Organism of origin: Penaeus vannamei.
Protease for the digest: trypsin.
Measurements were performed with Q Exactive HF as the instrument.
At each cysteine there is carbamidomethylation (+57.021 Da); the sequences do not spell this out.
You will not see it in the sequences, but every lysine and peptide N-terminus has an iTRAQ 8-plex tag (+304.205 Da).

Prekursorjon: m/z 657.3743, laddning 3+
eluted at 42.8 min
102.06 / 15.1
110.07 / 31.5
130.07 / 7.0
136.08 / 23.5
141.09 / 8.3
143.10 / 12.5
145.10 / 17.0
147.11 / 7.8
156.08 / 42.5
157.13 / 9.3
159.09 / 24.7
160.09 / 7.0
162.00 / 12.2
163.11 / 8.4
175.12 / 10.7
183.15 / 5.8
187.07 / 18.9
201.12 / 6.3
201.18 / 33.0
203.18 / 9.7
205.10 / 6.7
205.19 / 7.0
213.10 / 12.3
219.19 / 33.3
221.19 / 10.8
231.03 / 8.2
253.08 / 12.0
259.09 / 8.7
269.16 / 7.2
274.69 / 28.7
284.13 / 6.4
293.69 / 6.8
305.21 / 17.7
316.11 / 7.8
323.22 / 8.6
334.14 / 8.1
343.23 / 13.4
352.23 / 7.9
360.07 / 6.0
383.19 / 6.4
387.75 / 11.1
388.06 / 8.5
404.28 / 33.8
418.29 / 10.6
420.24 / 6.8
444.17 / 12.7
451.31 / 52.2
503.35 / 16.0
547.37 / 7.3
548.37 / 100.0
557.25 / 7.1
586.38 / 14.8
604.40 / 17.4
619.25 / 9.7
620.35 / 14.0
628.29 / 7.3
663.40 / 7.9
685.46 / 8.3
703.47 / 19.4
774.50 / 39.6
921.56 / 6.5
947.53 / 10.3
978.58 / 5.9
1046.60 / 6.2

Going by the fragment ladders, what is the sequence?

The precursor has m/z 657.3743 and charge 3+, which gives a neutral mass of 1969.101 Da.

y series read C-terminus first; origin at water plus a proton (19.018):
y1 451.31: +432.29 = K(+304.21)
y2 548.37: +97.06 = P
y3 663.40: +115.03 = D
Last y ion to MH+: 1306.71 = residues not identified by this step

b ions, from the N-terminus, starting at a proton (1.007):
b1 404.28: +403.27 = V with the terminal +304.21
b2 503.35: +99.07 = V
b3 604.40: +101.05 = T
b4 703.47: +99.07 = V
b5 774.50: +71.03 = A
b6 921.56: +147.06 = F
b7 978.58: +57.02 = G

Joining the ladders at b 978.58 and y 663.40: 329.14 = residues not identified by this step

These steps get as far as VVTVAFG[gap 329.14]DPK, leaving the gaps open.

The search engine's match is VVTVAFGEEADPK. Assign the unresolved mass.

329.14 = EEA (calculated 329.122)
The peptide's calculated mass is 1969.098 Da.

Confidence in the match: 99%
Fragment ions: 102.06 = Imm-E | 274.69 = y2 2+ | 305.21 = tag ion | 316.11 = int GEE | 334.14 = int FGE | 404.28 = b1 | 451.31 = y1 | 503.35 = b2 | 548.37 = y2 | 586.38 = b3-H2O | 604.40 = b3 | 663.40 = y3 | 685.46 = b4-H2O | 703.47 = b4 | 774.50 = b5 | 921.56 = b6 | 978.58 = b7